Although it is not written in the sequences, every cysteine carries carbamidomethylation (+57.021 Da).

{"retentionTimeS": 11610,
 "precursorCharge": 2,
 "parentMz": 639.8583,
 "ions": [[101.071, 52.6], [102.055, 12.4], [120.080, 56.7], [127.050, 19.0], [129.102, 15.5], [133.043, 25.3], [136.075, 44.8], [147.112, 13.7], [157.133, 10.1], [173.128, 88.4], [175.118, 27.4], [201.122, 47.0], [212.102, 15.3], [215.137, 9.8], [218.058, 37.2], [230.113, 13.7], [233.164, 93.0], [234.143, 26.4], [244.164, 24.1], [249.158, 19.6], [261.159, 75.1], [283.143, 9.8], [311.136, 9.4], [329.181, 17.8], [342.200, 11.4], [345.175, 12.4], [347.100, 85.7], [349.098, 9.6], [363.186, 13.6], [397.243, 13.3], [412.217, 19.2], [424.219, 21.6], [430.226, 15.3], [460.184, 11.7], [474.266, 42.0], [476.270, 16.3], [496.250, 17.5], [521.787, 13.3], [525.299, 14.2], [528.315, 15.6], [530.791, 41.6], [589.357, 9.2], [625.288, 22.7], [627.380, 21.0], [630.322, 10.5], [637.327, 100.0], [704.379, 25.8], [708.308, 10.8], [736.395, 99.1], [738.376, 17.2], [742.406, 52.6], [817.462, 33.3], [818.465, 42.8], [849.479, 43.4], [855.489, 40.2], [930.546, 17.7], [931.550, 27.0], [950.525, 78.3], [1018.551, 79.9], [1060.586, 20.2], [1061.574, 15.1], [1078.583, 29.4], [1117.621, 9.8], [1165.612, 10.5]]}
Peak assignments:
175.118 → y1
474.266 → y4
637.327 → y5
736.395 → y6
849.479 → y7
950.525 → y8
1078.583 → y9
201.122 → b2
329.181 → b3
430.226 → b4
530.791 → y9-H2O^2
412.217 → b4-H2O
525.299 → b5-H2O
173.128 → a2
101.071 → Imm-Q
102.055 → Imm-E
136.075 → Imm-Y
Call: SLQTLVYGLER
Certainty: 0.99
PTMs: none | Calculated monoisotopic mass: 1277.6980 Da | Precursor error: +3.2 ppm | Intensity explained: 40% | Neutral mass: 1277.702 Da

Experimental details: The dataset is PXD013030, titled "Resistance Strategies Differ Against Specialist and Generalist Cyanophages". The protease here was trypsin. Acquisition: HCD on Q Exactive.